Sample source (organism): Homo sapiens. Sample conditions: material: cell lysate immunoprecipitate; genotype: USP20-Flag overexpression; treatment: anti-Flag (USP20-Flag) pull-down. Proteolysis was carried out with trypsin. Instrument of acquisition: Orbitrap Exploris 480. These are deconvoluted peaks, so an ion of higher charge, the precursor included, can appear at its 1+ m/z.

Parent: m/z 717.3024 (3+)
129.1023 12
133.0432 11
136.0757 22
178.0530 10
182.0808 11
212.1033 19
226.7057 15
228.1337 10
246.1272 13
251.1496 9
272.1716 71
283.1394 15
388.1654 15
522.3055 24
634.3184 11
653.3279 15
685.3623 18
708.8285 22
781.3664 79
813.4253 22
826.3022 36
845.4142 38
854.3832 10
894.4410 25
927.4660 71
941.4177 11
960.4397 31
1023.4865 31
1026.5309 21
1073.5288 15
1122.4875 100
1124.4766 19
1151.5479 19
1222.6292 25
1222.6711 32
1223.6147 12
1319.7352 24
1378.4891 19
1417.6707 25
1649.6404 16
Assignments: 272.1716 is y2 +PR; 1649.6404 is y15; 228.1337 is b2 +VQ; 388.1654 is b3 +C(cam); 133.0432 is immonium C(cam)
Interpretation: VQC(cam)IPGNASC(cam)C(cam)DC(cam)GLADPR
Confidence: 60%